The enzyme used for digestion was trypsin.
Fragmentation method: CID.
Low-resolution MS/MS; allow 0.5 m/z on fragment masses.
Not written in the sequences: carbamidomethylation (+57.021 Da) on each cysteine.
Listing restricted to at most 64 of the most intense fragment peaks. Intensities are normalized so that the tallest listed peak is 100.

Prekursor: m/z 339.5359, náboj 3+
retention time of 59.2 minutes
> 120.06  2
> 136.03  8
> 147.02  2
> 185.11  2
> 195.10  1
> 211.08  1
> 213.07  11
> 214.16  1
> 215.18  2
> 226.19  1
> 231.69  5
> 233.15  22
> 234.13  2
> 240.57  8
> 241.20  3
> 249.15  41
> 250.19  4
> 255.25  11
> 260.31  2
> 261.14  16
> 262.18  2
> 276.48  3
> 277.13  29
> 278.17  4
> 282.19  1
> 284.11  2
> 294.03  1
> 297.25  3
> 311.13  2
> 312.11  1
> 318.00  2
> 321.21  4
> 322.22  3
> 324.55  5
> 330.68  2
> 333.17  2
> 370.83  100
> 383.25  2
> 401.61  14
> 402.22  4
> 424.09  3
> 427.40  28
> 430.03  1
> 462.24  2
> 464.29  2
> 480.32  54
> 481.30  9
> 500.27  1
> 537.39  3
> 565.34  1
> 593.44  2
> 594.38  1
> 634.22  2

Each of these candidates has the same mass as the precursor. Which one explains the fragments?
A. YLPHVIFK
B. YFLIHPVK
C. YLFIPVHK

C - YLFIPVHK.

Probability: 0.99
Peaks accounted for:
370.83	y6(2+)
480.32	y4
249.15	a2
277.13	b2
427.40	y7(2+)
481.30	y4 iso1
240.57	y4(2+)
424.09	b3
297.25	y5(2+)
537.39	b4
147.02	y1
383.25	y3
593.44	y5
284.11	y2